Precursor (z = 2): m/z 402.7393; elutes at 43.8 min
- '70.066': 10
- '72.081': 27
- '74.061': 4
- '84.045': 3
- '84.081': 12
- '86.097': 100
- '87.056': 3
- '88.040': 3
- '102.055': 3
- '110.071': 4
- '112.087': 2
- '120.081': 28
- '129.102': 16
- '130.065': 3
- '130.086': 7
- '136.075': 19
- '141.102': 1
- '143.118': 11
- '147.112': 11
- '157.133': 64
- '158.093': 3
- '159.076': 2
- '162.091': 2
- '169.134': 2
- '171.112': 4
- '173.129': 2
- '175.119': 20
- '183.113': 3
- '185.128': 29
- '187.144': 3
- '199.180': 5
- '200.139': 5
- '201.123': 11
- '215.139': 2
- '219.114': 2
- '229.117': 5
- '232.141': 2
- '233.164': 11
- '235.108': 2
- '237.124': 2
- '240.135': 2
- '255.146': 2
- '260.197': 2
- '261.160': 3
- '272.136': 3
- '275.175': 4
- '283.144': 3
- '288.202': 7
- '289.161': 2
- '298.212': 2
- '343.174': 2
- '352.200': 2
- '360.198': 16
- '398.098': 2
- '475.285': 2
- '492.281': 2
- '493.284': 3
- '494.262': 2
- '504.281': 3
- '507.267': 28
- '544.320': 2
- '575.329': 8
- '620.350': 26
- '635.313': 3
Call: AILFANR - 99%
Modified residues: none
Chemical formula: C37H61N11O9
Theoretical neutral mass: 803.4654 Da
Error: -1.6 ppm
Cleavages seen: 5 of 6
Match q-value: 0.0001
Fragment annotation:
- '70.066': 10 (?)
- '72.081': 27 (?)
- '74.061': 4 (?)
- '84.045': 3 (?)
- '84.081': 12 (?)
- '86.097': 100 (Imm-L/I)
- '87.056': 3 (Imm-N)
- '88.040': 3 (?)
- '102.055': 3 (?)
- '110.071': 4 (?)
- '112.087': 2 (Imm-R-NH3)
- '120.081': 28 (Imm-F)
- '129.102': 16 (?)
- '130.065': 3 (?)
- '130.086': 7 (?)
- '136.075': 19 (?)
- '141.102': 1 (?)
- '143.118': 11 (?)
- '147.112': 11 (?)
- '157.133': 64 (a2)
- '158.093': 3 (y1-NH3)
- '159.076': 2 (?)
- '162.091': 2 (?)
- '169.134': 2 (?)
- '171.112': 4 (?)
- '173.129': 2 (?)
- '175.119': 20 (y1)
- '183.113': 3 (?)
- '185.128': 29 (b2)
- '187.144': 3 (?)
- '199.180': 5 (?)
- '200.139': 5 (?)
- '201.123': 11 (?)
- '215.139': 2 (?)
- '219.114': 2 (int. FA)
- '229.117': 5 (?)
- '232.141': 2 (?)
- '233.164': 11 (int. LF-CO)
- '235.108': 2 (?)
- '237.124': 2 (?)
- '240.135': 2 (?)
- '255.146': 2 (?)
- '260.197': 2 (?)
- '261.160': 3 (int. LF)
- '272.136': 3 (y2-NH3)
- '275.175': 4 (?)
- '283.144': 3 (?)
- '288.202': 7 (?)
- '289.161': 2 (y2)
- '298.212': 2 (b3)
- '343.174': 2 (y3-NH3)
- '352.200': 2 (?)
- '360.198': 16 (y3)
- '398.098': 2 (?)
- '475.285': 2 (?)
- '492.281': 2 (?)
- '493.284': 3 (?)
- '494.262': 2 (?)
- '504.281': 3 (?)
- '507.267': 28 (y4)
- '544.320': 2 (?)
- '575.329': 8 (?)
- '620.350': 26 (y5)
- '635.313': 3 (?)

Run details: Material from Nasonia vitripennis was analysed. The digest was prepared with trypsin. Data acquired on Q Exactive HF.